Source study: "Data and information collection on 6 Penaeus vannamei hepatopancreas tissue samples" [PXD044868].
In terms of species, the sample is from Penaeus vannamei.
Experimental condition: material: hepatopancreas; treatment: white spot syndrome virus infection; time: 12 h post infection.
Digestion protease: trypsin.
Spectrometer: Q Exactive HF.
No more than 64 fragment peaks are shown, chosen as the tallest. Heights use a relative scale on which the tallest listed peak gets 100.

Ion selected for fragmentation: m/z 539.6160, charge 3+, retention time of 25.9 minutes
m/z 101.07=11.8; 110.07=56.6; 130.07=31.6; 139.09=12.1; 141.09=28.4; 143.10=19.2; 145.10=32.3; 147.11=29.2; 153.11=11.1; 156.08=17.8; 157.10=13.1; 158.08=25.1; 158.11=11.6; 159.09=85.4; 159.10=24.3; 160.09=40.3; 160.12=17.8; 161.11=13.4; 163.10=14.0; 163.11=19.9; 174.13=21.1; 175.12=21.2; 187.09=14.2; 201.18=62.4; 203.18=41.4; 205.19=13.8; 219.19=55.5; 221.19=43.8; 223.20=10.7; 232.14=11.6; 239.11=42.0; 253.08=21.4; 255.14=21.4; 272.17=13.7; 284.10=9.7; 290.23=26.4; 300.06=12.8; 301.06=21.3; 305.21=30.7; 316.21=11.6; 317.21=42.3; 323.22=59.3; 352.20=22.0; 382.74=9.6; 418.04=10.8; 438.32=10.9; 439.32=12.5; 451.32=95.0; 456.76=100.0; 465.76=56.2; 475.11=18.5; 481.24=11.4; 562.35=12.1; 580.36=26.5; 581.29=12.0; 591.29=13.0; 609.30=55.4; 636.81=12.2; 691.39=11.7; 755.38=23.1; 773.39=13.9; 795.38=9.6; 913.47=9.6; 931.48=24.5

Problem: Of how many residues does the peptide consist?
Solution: It contains 11 residues.

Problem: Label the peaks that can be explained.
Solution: y1 +K[+304.2054] 451.32; y2 +E 580.36; b2 +TH 239.11; b3 +L 352.20; b4 +E 481.24; b6 +GA 609.30; b7 +W 795.38; y2-H2O 562.35; y3-NH3 691.39; b6-H2O 591.29; immonium Q 101.07; immonium H 110.07; immonium W 159.09; intact tag 305.21

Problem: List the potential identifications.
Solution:
1. THLEGAWNQEK[+304.2054] 99%

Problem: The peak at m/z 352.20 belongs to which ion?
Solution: It is b3 at m/z 352.20: the first 3 residues (THL), charge 1+.